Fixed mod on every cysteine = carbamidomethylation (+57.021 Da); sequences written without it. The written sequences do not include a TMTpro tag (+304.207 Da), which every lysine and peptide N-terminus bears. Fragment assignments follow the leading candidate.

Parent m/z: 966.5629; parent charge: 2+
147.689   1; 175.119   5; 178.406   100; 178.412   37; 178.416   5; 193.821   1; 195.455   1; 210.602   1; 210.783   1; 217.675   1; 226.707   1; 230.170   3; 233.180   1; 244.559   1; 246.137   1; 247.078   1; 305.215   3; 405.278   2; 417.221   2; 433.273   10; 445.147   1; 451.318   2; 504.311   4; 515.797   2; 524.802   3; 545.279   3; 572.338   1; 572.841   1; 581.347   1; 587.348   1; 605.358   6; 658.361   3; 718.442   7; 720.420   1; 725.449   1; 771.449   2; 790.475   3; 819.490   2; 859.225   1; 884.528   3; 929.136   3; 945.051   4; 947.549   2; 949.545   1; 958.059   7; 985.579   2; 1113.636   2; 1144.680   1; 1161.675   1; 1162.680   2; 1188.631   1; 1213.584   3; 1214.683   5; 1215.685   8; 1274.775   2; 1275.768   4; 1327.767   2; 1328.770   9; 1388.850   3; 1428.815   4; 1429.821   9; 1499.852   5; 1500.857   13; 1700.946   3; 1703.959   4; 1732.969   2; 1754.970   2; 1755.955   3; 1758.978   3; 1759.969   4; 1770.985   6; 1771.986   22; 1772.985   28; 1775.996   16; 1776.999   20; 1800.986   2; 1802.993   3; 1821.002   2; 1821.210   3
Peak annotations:
m/z 175.119: y1
m/z 305.215: whole tag
m/z 405.278: a1
m/z 417.221: y4
m/z 433.273: b1
m/z 504.311: b2
m/z 545.279: y5
m/z 587.348: b3-H2O
m/z 605.358: b3
m/z 658.361: y6
m/z 718.442: b4
m/z 771.449: y7
m/z 819.490: b5
m/z 884.528: y8
m/z 947.549: b6
m/z 985.579: y9
m/z 1113.636: y10
m/z 1161.675: b8
m/z 1162.680: b8 isotope
m/z 1214.683: y11
m/z 1274.775: b9
m/z 1275.768: b9 isotope
m/z 1327.767: y12
m/z 1428.815: y13
m/z 1499.852: y14
Putative IDs:
1. QATLTQTLLIQNGAR	99%
Mods: only the fixed ones; Elemental formula: C77[13C]7H147N23[15N]2O26; Error: -0.6 ppm; Protein match: Integrin alpha-5 (ITGA5, P08648); Location: 567-581; Measured neutral mass: 1931.111 Da; Residues whose order the peaks leave open: N12-A14

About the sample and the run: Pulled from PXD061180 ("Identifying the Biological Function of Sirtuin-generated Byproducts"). Origin (species): Homo sapiens. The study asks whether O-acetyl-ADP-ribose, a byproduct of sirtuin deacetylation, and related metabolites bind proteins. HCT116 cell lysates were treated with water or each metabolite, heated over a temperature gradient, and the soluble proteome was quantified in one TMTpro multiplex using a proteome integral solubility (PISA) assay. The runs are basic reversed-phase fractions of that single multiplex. Sample details: strain: HCT116; material: cell lysate; extract: soluble fraction after 48-58 °C heat gradient; multiplexed treatments: water control, O-acetyl-ADP-ribose, ADP-ribose, nicotinamide, NAD, AMP (1 mM each). The protease here was trypsin. Measured on Orbitrap Fusion Lumos (HCD).